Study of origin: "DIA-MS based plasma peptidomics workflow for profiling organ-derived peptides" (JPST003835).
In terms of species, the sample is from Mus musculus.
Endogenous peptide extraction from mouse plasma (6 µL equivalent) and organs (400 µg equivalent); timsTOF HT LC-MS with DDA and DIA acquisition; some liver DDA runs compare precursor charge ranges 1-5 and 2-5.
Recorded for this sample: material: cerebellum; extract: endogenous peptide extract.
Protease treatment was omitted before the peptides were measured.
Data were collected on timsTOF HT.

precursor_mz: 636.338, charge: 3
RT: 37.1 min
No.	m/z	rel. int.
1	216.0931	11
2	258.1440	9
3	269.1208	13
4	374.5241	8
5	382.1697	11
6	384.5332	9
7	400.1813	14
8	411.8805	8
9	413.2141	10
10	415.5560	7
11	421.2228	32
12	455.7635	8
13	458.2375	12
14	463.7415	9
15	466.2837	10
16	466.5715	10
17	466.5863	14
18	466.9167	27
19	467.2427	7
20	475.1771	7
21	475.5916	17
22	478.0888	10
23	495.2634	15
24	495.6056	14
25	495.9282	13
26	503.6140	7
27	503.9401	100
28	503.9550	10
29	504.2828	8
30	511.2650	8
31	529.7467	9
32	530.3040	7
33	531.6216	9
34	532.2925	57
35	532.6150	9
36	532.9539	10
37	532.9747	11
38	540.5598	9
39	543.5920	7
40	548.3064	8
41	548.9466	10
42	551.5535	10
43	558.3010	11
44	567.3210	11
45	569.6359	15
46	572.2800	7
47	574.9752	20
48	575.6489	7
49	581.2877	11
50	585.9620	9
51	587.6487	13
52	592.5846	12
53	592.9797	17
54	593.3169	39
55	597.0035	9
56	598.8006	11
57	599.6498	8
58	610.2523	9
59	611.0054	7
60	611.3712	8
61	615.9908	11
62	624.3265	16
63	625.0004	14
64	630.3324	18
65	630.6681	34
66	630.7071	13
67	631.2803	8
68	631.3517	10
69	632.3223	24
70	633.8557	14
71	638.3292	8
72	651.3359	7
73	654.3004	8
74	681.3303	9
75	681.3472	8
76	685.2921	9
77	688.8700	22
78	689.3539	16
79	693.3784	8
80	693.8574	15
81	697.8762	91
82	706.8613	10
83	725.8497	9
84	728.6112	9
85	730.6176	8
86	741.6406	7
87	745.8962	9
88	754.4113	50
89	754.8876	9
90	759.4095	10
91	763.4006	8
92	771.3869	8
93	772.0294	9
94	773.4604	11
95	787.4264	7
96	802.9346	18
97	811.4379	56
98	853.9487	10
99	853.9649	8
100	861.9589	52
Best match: (ac)-AATNLENQLHSAQKNLL - probable
Modified residues: acetylation on the N-terminus
Elemental formula: C81H135N25O28
Calculated monoisotopic mass: 1905.9908 Da
Backbone bonds with an ion: 6 of 16
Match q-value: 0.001
Measured neutral mass: 1905.992 Da
Residues whose order the peaks leave open: A1-A2, E6-L9, S11-L17
Ion assignments: 258.1440 [a3], 382.1697 [b4-18], 400.1813 [b4], 455.7635 [y8^2], 495.2634 [b5-18], 567.3210 [y10-18^2], 574.9752 [y15^3], 630.3324 [p-18^3], 630.6681 [p-17^3], 688.8700 [y12-18^2], 689.3539 [y12-17^2], 697.8762 [y12^2], 745.8962 [y13-17^2], 754.4113 [y13^2], 773.4604 [y7], 802.9346 [y14-17^2], 811.4379 [y14^2], 861.9589 [y15^2]